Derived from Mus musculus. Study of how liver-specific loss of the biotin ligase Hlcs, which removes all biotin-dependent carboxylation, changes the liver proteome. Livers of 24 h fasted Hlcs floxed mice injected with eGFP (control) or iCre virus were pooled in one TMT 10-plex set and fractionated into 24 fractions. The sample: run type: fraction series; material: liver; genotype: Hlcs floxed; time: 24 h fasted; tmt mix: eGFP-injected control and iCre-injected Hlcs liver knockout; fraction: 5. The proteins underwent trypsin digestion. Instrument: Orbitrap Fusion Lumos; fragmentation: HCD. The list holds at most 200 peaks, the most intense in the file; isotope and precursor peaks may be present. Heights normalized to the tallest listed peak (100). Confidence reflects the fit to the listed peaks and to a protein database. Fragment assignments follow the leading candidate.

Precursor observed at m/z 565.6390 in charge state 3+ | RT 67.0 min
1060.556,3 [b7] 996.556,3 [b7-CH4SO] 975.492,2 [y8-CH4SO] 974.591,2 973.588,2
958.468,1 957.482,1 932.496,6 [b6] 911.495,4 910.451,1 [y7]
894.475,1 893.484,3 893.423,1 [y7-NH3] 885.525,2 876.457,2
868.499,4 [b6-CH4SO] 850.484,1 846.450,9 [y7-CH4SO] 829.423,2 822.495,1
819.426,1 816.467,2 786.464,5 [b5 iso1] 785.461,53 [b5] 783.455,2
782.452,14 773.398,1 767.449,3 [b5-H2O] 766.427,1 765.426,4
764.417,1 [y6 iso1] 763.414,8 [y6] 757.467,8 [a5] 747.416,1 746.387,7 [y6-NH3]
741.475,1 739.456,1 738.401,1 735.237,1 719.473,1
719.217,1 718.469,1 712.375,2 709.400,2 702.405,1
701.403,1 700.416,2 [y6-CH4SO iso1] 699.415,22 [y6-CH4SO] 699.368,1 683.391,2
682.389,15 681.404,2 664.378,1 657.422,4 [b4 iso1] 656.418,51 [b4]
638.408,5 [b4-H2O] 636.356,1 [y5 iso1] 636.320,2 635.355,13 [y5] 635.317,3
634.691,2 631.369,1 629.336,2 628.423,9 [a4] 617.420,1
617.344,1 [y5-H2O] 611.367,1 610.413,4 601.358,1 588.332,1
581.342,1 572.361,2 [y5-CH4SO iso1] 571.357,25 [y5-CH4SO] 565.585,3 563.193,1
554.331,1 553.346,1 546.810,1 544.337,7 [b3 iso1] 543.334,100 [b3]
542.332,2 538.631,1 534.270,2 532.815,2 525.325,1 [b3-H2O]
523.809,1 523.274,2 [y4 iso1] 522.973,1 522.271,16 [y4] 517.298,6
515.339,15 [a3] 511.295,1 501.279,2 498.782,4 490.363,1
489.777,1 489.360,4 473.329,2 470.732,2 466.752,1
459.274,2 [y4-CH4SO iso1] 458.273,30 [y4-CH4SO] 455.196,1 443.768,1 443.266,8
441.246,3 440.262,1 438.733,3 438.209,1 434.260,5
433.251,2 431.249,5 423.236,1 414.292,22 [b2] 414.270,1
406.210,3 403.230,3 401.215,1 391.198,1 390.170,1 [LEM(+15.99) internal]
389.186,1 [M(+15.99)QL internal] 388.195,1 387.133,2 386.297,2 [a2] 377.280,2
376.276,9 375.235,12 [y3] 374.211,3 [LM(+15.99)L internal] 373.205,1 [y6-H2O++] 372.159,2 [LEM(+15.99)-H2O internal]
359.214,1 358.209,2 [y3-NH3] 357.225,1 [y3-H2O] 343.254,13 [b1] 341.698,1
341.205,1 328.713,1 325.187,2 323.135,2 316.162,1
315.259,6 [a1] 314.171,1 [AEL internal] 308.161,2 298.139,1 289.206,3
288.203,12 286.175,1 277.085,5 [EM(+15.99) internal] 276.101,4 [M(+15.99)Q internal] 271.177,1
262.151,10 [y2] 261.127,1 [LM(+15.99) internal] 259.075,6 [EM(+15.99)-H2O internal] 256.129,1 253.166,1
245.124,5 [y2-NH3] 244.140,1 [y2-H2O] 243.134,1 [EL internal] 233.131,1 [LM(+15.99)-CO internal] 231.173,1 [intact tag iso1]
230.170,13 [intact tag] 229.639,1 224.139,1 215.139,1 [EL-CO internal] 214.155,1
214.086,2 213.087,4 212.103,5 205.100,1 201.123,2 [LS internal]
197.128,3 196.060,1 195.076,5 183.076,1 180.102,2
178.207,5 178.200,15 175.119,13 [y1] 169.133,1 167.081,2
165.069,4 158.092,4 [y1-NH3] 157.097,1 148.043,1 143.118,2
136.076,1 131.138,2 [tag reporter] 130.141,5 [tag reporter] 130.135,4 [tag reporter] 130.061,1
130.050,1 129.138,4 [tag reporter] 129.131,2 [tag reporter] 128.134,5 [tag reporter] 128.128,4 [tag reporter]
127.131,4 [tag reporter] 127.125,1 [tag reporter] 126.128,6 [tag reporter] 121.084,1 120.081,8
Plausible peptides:
  (+229.16)-IAELEM(+15.99)QLM(+15.99)LSR [0.99]
PTMs: a TMT 6/10/11-plex tag on the N-terminus, oxidation on M6 and oxidation on M9; Share of listed intensity explained: 66%; Protein match: Sterol 26-hydroxylase, mitochondrial (Cyp27a1, Q9DBG1); Location: 484-495; Observed mass: 1693.895 Da